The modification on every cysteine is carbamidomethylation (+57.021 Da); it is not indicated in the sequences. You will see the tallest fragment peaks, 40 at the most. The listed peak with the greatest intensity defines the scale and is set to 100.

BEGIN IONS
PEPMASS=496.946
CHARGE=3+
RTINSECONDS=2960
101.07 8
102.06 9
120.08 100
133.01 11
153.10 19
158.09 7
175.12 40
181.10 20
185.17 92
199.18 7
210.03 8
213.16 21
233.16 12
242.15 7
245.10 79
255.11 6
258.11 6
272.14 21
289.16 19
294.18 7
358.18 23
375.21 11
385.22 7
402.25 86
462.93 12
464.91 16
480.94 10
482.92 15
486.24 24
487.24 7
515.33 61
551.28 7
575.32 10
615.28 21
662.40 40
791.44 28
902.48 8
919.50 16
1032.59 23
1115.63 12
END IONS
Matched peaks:
- 175.12: y1 +R
- 289.16: y2 +N
- 402.25: y3 +I
- 515.33: y4 +I
- 662.40: y5 +F
- 791.44: y6 +E
- 919.50: y7 +Q
- 1032.59: y8 +L
- 213.16: b2 +VI
- 158.09: y1-NH3
- 272.14: y2-NH3
- 385.22: y3-NH3
- 902.48: y7-NH3
- 1115.63: y9-CH4SO
- 185.17: a2
- 242.15: int. LQ
- 245.10: int. PM[+15.9949]
- 258.11: int. QE
- 358.18: int. IPM[+15.9949]
- 486.24: int. PM[+15.9949]LQ
- 615.28: int. PM[+15.9949]LQE
- 101.07: imm(Q)
- 102.06: imm(E)
- 120.08: imm(F)
Match: VIPM[+15.9949]LQEFIINR, probability 0.99
PTMs: oxidation on M4
Molecular formula: C68H113N17O18S
Share of listed intensity explained: 81%
Bonds covered: 9 of 11
Species: Homo sapiens
Precursor neutral mass: 1487.816 Da
Order not shown by the fragments: V1-I2, P3-M4

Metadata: Organism(s): Homo sapiens. Sample conditions: material: ejaculated spermatozoa. Enzymatic digestion was performed using trypsin. The peptide ions were fragmented by HCD.